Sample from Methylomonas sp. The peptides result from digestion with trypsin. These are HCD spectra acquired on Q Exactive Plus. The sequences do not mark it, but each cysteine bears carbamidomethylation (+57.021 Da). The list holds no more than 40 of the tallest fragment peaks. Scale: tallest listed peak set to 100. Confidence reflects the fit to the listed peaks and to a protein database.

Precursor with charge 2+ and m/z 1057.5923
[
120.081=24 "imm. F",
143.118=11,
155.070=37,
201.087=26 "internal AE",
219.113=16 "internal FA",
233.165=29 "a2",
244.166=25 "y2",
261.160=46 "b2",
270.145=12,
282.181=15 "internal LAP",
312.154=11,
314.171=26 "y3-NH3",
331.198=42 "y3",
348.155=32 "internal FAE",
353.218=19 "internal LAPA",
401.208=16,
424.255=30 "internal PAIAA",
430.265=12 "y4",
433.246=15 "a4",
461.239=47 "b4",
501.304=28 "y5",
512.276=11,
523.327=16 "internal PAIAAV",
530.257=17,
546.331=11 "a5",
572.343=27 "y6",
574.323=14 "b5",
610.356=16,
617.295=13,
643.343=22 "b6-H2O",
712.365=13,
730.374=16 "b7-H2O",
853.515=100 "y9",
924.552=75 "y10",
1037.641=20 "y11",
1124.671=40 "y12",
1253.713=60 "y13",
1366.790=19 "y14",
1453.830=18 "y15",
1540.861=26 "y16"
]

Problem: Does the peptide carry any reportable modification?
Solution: Nope.

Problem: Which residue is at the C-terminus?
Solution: K = lysine.

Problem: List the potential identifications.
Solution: LFAELSSIESLAPAIAAVSPK - very strong, 99%

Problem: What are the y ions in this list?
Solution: y2, y3, y4, y5, y6, y9, y10, y11, y12, y13, y14, y15 and y16.

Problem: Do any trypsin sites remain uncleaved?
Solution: Missed sites: 0.